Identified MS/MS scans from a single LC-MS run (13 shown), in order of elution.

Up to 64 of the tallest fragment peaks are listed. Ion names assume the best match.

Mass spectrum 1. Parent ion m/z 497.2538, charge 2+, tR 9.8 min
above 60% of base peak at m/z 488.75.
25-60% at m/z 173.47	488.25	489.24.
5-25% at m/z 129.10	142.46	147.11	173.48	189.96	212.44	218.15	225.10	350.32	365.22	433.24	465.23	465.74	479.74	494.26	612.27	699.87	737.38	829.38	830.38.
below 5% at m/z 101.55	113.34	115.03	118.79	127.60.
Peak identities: 147.11 = y1 +K; 218.15 = y2 +A; 365.22 = y3 +F; 494.26 = y4 +E; 737.38 = y6 +DK; 129.10 = y1-H2O; 612.27 = b5-NH3; 829.38 = b7-H2O; 830.38 = b7-NH3; 488.25 = parent-H2O²⁺; 488.75 = parent-NH3²⁺
Ranked matches:
1. QQDKEFAK, confident, 98%

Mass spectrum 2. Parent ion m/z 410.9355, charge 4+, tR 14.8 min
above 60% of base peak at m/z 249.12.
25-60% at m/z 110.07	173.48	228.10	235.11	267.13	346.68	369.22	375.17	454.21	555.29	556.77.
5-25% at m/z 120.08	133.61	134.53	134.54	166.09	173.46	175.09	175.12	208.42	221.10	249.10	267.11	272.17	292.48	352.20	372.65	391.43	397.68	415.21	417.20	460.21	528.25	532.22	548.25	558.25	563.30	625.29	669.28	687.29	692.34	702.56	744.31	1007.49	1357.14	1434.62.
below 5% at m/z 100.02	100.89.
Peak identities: 175.12 = y1 +R; 272.17 = y2 +P; 369.22 = y3 +P; 555.29 = y5 +GE; 692.34 = y6 +H; 346.68 = y6²⁺; 415.21 = y7²⁺ +H; 528.25 = y9²⁺ +PE; 556.77 = y10²⁺ +G; 625.29 = y11²⁺ +H; 417.20 = y11³⁺; 460.21 = y12³⁺ +E; 352.20 = y3-NH3; 548.25 = y10-NH3²⁺; 235.11 = a2; 249.10 = int. EH-H2O; 267.11 = int. EH; 687.29 = int. PEHHGE; 110.07 = imm(H); 120.08 = imm(F)
Ranked matches:
1. DFEHGPEHHGEPPR, confident, 99%

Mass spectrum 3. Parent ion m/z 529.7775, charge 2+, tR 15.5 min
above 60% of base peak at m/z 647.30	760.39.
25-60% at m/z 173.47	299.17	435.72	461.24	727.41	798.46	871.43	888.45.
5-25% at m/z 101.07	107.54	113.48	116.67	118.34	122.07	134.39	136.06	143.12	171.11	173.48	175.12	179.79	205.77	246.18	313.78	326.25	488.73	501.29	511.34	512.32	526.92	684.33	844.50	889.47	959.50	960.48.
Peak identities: 461.24 = y4; 647.30 = y6 +GE; 760.39 = y7 +L; 888.45 = y8 +Q; 171.11 = b2 +VA; 299.17 = b3 +Q; 871.43 = y8-NH3; 435.72 = y8-H2O²⁺; 143.12 = a2; 101.07 = imm(Q)
Ranked matches:
1. VAQLGEANEK, confident, 99%

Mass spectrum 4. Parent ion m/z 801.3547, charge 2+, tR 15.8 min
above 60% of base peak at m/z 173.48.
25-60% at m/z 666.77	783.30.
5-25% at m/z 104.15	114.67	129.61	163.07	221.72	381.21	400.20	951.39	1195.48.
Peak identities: 381.21 = y3 +YAK; 951.39 = y8; 1195.48 = y10 +ED; 666.77 = y11²⁺ +H
Ranked matches:
1. GIVHEDGEC(+57.02)SHYAK, fairly confident, 90%

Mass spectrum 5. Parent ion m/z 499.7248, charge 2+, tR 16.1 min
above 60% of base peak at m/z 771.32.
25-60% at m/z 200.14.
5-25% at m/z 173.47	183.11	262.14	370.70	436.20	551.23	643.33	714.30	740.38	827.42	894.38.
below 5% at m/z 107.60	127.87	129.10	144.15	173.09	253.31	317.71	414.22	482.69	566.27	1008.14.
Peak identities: 262.14 = y2 +DK; 436.20 = y4 +SS; 551.23 = y5 +D; 714.30 = y6 +Y; 771.32 = y7 +G; 129.10 = y1-H2O; 200.14 = a2
Ranked matches:
1. NIGYDSSDK, confident, 99%

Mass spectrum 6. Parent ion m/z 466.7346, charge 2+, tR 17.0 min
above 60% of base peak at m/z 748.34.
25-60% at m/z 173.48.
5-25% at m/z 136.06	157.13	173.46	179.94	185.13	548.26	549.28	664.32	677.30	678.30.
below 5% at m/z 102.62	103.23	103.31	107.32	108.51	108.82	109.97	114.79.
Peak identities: 548.26 = y4; 677.30 = y5 +E; 748.34 = y6 +A; 185.13 = b2 +AI; 157.13 = a2
Ranked matches:
1. AIAEMNQR, fairly confident, 90%

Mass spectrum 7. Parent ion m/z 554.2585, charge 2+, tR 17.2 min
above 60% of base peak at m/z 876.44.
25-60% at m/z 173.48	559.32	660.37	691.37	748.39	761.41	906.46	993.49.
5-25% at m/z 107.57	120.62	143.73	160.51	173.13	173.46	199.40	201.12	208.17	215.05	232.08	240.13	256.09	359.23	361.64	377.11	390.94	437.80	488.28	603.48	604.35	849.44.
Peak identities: 488.28 = y4; 559.32 = y5 +A; 660.37 = y6 +T; 761.41 = y7 +T; 876.44 = y8 +D; 232.08 = b2 +AC(+57.02); 377.11 = int. C(+57.02)DT
Ranked matches:
1. AC(+57.02)DTTAEIAR, confident, 99%

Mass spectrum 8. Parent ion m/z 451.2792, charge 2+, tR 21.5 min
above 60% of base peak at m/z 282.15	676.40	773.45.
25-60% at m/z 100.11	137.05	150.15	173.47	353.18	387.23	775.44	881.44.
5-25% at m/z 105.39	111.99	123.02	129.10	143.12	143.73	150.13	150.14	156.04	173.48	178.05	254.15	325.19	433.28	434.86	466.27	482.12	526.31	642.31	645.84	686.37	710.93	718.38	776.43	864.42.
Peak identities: 466.27 = y4; 676.40 = y6 +PL; 773.45 = y7 +P; 387.23 = y7²⁺; 129.10 = y1-H2O
Ranked matches:
1. KPPLFATK, fairly confident, 90%

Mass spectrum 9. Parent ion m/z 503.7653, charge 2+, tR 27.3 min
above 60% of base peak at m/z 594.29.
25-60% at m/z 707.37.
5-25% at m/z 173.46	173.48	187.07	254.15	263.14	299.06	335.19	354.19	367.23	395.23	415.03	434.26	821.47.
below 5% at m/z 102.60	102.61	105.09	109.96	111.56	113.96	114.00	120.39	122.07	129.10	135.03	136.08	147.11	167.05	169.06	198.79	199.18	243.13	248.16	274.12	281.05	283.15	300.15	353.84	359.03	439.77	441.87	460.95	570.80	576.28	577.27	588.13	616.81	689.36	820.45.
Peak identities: 147.11 = y1 +K; 248.16 = y2 +T; 335.19 = y3 +S; 434.26 = y4 +V; 594.29 = y5 +C(+57.02); 707.37 = y6 +I; 354.19 = y6²⁺; 820.45 = y7 +I; 187.07 = b2 +EG; 300.15 = b3 +I; 129.10 = y1-H2O; 576.28 = y5-H2O; 689.36 = y6-H2O; 169.06 = b2-H2O; 395.23 = b4-H2O; 274.12 = int. IC(+57.02)
Ranked matches:
1. EGIIC(+57.02)VSTK, confident, 99%

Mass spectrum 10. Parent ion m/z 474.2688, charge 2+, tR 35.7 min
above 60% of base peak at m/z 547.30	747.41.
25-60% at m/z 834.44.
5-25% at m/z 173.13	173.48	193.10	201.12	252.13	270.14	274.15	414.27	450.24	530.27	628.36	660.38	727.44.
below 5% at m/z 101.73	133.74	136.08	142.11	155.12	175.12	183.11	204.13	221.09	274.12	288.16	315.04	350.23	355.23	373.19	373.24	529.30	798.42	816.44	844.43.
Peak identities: 175.12 = y1 +R; 450.24 = y3 +FQ; 547.30 = y4 +P; 274.15 = y4²⁺; 660.38 = y5 +L; 747.41 = y6 +S; 834.44 = y7 +S; 201.12 = b2 +LS; 288.16 = b3 +S; 530.27 = y4-NH3; 816.44 = y7-H2O; 183.11 = b2-H2O; 270.14 = b3-H2O; 173.13 = a2; 373.19 = int. PFQ
Ranked matches:
1. LSSLPFQR, confident, 99%

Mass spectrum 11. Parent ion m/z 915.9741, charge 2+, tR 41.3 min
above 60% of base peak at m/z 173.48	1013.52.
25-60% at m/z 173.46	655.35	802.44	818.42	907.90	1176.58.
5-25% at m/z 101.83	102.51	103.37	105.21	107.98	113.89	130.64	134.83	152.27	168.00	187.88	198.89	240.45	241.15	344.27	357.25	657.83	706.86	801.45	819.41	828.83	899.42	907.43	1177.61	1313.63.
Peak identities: 801.45 = y7; 1013.52 = y9 +PD; 1176.58 = y10 +Y; 1313.63 = y11 +H; 706.86 = y12²⁺ +V; 655.35 = b6; 818.42 = b7 +Y
Ranked matches:
1. YGVVVHYPDSPSLIER, fairly confident, 90%

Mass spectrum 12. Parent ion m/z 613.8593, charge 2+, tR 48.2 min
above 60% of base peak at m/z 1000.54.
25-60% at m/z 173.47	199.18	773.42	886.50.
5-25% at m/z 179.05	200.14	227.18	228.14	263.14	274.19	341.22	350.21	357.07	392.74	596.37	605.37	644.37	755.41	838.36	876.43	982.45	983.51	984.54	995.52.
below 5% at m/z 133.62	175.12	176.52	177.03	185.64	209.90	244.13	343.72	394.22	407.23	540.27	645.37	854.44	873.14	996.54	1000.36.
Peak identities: 175.12 = y1 +R; 274.19 = y2 +V; 644.37 = y5 +QEL; 773.42 = y6 +E; 886.50 = y7 +L; 1000.54 = y8 +N; 227.18 = b2 +LI; 341.22 = b3 +N; 755.41 = y6-H2O; 983.51 = y8-NH3; 199.18 = a2; 200.14 = int. IN-CO; 228.14 = int. IN
Ranked matches:
1. LINLEQELVR, confident, 99%

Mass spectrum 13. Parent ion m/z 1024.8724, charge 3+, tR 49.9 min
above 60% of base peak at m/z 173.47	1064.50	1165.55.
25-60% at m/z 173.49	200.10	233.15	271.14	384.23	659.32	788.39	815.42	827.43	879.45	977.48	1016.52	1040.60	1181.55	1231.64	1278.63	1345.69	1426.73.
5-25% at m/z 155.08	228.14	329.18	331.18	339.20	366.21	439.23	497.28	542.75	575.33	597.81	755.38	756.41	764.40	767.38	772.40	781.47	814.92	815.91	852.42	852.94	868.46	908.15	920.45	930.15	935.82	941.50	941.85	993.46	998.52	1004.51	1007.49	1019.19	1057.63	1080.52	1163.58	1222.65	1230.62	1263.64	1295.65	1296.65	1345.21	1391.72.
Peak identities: 233.15 = y2 +TI; 879.45 = y8; 1016.52 = y9 +H; 1230.62 = y11 +TL; 1426.73 = y13 +PV; 764.40 = y14²⁺ +T; 1296.65 = y25²⁺; 1345.21 = y26²⁺ +P; 200.10 = b2 +QA; 271.14 = b3 +A; 384.23 = b4 +L; 1057.63 = b11; 366.21 = b4-H2O; 941.50 = b10-NH3; 1040.60 = b11-NH3; 814.92 = b17-H2O²⁺; 815.42 = b17-NH3²⁺; 1222.65 = b25-NH3²⁺; 1019.19 = parent-NH3³⁺; 339.20 = int. PVAA; 575.33 = int. PVAAHV
Ranked matches:
1. QAALPVAAHVVSTEGNTPVTLHPVAYDTTI, fairly confident, 90%

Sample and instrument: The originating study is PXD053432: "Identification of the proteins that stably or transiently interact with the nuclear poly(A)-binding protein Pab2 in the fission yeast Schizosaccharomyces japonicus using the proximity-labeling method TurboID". This one is from Schizosaccharomyces japonicus. Cells lysed in RIPA buffer; biotinylated proteins captured on streptavidin beads, trypsin-digested, desalted on SOLAµ plates; label-free nanoLC-MS/MS (Easy-nLC 1200, 60-min C18 gradient) on Orbitrap Fusion; MaxQuant search. The sample: material: vegetative cells; genotype: parental strain (untagged); treatment: no bait (parental control); extract: streptavidin enrichment of biotinylated proteins. The protease used was trypsin. These are HCD spectra acquired on Orbitrap Fusion.